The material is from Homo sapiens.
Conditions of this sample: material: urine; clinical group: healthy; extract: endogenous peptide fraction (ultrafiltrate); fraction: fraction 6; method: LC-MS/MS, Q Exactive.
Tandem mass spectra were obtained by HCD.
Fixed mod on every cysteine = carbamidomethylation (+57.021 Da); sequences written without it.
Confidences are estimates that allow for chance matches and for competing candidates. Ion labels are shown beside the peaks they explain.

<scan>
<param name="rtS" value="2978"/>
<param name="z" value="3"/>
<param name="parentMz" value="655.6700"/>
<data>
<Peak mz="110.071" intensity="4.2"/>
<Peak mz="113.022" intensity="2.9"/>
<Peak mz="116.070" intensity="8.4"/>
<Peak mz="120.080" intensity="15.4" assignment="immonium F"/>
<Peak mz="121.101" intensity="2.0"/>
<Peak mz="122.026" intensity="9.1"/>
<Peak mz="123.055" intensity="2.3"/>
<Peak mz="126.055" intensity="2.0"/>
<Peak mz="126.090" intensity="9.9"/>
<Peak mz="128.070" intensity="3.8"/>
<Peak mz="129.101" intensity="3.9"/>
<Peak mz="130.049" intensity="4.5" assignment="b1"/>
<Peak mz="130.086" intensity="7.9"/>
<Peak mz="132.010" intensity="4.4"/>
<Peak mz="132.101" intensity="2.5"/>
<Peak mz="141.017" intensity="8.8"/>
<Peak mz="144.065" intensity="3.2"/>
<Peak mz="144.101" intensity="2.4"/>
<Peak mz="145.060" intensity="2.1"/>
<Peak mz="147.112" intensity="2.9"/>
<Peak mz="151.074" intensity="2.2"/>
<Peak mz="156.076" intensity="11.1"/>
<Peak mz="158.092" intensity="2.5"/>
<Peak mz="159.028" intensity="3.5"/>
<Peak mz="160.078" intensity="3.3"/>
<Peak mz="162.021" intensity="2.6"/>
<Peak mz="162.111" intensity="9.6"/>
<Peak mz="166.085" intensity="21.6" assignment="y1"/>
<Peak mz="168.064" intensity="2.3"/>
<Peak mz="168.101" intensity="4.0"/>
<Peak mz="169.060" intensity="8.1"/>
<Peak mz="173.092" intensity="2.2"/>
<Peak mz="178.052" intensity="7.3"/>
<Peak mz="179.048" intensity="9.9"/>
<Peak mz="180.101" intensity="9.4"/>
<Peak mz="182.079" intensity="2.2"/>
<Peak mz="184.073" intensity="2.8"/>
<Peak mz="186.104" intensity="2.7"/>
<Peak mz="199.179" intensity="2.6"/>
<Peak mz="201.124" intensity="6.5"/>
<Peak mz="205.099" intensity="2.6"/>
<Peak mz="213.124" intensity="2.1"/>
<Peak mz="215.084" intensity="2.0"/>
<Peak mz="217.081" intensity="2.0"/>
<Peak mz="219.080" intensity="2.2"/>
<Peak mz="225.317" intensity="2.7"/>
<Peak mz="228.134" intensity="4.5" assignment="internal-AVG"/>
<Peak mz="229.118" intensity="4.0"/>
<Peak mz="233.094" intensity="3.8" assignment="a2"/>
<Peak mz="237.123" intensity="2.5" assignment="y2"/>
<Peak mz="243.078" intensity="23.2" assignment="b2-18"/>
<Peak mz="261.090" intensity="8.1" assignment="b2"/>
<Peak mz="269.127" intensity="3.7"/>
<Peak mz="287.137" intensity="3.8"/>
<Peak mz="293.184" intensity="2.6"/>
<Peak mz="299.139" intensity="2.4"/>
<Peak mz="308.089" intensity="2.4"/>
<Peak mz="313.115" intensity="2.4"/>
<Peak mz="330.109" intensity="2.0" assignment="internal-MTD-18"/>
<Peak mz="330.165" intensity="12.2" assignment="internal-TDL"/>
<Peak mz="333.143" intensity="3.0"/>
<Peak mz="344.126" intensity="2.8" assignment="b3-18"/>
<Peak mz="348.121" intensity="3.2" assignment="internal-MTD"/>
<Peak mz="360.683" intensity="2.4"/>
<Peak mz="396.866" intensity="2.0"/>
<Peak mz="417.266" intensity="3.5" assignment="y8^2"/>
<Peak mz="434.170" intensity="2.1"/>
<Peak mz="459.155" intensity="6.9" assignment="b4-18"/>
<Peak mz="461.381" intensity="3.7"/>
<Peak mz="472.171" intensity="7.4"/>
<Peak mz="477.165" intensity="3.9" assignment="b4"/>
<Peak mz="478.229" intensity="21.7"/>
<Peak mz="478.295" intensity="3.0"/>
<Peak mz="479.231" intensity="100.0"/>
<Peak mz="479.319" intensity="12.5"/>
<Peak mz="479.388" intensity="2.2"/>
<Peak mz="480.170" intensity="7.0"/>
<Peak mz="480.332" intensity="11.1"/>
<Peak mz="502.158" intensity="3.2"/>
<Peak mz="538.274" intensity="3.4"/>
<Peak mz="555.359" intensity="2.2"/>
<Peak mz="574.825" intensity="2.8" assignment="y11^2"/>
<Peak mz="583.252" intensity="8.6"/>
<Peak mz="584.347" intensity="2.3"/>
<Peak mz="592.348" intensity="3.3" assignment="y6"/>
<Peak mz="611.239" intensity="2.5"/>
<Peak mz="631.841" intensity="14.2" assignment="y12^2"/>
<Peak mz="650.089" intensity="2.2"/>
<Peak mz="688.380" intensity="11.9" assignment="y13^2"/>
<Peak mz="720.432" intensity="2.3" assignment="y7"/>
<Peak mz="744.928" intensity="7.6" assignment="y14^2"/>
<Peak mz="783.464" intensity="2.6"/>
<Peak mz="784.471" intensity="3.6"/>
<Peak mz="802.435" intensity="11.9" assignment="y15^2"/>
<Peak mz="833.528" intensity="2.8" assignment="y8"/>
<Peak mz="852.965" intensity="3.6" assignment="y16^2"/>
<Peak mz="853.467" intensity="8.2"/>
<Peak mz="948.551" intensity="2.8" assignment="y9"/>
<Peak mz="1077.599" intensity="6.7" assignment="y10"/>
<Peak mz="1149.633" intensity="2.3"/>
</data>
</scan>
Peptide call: (ac)-SMTDLLNAEDIKKAVGAF
Probability correct: 0.99
Modifications: acetylation on the N-terminus | Elemental formula: C86H141N21O29S | Mass error: -2.2 ppm | Share of listed intensity explained: 30% | Backbone bonds with an ion: 14 of 17 | Protein match: Parvalbumin alpha (PVALB, P20472) | Precursor neutral mass: 1963.988 Da